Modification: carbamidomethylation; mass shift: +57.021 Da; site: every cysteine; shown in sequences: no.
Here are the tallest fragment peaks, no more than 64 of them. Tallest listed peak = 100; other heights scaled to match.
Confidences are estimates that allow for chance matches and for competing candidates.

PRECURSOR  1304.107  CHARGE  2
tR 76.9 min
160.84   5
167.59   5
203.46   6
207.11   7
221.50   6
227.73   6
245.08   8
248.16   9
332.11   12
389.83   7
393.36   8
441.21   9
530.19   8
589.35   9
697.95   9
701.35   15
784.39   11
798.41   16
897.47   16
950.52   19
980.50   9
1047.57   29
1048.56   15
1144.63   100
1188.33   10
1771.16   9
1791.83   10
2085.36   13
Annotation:
mz,ion
248.16,y2 +TK
589.35,y5 +LEV
950.52,y8 +PYT
1047.57,y9 +P
1144.63,y10 +P
245.08,int(DE)
332.11,int(SDE)
701.35,int(PPYTLE)
Assignment: LSDESFETYEFDPPPYTLEVTK 60%

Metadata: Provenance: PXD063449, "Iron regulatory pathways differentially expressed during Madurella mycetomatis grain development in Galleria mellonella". Organism: Madurella mycetomatis. Conditions of this sample: strain: MM55; material: mycelia; treatment: iron limitation; time: 7 days; medium: iron-deplete yeast nitrogen base with glucose and glutamine, pH 6.5; extract: SDS lysate, FASP tryptic digest. Cleavage enzyme: trypsin. The peptide ions were fragmented by HCD; the mass spectrometer was Q Exactive.